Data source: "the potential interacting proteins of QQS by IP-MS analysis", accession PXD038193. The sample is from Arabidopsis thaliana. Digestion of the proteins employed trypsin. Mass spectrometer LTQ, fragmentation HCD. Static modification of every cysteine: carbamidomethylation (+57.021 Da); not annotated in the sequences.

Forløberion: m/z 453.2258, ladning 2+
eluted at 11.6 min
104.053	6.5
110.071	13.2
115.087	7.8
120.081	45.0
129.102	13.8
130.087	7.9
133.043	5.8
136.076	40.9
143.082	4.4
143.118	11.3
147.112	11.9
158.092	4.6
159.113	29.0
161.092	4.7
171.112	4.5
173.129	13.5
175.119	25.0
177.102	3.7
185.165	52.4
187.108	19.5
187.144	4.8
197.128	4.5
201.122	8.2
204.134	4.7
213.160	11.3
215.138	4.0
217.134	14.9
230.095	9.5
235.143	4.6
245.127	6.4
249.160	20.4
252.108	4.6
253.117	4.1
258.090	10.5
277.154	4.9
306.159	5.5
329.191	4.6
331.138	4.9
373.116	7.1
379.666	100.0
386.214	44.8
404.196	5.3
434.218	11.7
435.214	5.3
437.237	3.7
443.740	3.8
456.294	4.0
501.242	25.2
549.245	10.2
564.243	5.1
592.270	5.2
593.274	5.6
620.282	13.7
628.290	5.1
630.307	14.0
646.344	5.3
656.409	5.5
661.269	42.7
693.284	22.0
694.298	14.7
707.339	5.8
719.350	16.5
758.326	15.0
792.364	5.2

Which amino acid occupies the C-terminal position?
Arginine (R)

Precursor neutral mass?
904.437 Da, from (m/z − 1.00728) × 2.

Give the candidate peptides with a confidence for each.
LVEEEMR (98%)

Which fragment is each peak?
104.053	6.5 imm M
110.071	13.2 ?
115.087	7.8 ?
120.081	45.0 ?
129.102	13.8 ?
130.087	7.9 ?
133.043	5.8 ?
136.076	40.9 ?
143.082	4.4 ?
143.118	11.3 ?
147.112	11.9 ?
158.092	4.6 y1-NH3+
159.113	29.0 ?
161.092	4.7 ?
171.112	4.5 ?
173.129	13.5 ?
175.119	25.0 y1+
177.102	3.7 ?
185.165	52.4 a2+
187.108	19.5 ?
187.144	4.8 ?
197.128	4.5 ?
201.122	8.2 ?
204.134	4.7 ?
213.160	11.3 b2+
215.138	4.0 ?
217.134	14.9 ?
230.095	9.5 ?
235.143	4.6 ?
245.127	6.4 ?
249.160	20.4 ?
252.108	4.6 ?
253.117	4.1 ?
258.090	10.5 ?
277.154	4.9 ?
306.159	5.5 y2+
329.191	4.6 ?
331.138	4.9 ?
373.116	7.1 ?
379.666	100.0 ?
386.214	44.8 ?
404.196	5.3 ?
434.218	11.7 ?
435.214	5.3 ?
437.237	3.7 ?
443.740	3.8 ?
456.294	4.0 ?
501.242	25.2 ?
549.245	10.2 ?
564.243	5.1 y4+
592.270	5.2 ?
593.274	5.6 ?
620.282	13.7 ?
628.290	5.1 ?
630.307	14.0 ?
646.344	5.3 ?
656.409	5.5 ?
661.269	42.7 ?
693.284	22.0 y5+
694.298	14.7 ?
707.339	5.8 ?
719.350	16.5 ?
758.326	15.0 ?
792.364	5.2 y6+
Likely also present: FPCDGPGR/2 at m/z 453.20, with 245.127 (b2+) | 329.191 (y3+) | 386.214 (y4+) | 501.242 (y5+) | 661.269 (y6+) | 758.326 (y7+)